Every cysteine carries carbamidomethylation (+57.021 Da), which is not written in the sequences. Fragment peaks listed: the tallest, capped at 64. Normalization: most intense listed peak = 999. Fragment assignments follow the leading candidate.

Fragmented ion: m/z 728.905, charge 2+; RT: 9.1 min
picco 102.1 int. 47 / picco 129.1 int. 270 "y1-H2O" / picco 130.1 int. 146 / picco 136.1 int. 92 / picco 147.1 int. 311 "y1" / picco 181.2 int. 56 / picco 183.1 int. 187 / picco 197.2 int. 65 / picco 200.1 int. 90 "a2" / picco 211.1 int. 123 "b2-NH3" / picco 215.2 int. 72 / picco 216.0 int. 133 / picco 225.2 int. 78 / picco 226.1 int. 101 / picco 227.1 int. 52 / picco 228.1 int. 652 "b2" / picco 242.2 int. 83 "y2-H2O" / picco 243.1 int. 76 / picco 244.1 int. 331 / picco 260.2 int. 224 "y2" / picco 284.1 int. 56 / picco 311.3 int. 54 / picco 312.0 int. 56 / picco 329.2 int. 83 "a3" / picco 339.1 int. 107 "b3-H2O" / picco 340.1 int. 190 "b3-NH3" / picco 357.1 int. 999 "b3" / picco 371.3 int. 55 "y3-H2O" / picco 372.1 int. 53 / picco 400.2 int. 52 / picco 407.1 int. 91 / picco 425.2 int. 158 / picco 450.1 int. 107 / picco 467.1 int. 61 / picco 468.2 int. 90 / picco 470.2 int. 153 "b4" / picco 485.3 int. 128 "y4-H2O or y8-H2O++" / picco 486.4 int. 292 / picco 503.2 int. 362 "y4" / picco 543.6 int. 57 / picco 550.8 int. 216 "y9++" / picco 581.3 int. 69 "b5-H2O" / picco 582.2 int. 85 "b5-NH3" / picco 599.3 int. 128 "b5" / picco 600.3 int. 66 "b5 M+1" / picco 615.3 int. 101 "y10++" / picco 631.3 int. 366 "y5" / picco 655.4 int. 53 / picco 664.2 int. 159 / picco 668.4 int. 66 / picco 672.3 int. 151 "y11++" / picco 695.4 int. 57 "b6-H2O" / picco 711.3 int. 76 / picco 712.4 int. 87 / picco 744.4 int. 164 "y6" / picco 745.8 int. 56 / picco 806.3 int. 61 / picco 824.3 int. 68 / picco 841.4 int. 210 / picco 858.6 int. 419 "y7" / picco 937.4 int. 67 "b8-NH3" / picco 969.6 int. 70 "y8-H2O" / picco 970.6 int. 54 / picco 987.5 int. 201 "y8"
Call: INEIENLKNELK
Probability: 0.99
Chemical formula: C63H109N17O22
Calculated monoisotopic mass: 1455.7933 Da
Explained intensity: 63%
Backbone bonds with an ion: 10 of 11
Observed mass: 1455.795 Da

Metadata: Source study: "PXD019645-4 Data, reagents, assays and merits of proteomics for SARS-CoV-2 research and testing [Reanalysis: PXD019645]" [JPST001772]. Proteolytic enzyme: trypsin. Acquired on Orbitrap Fusion Lumos. Low-resolution MS/MS; allow 0.5 m/z on fragment masses.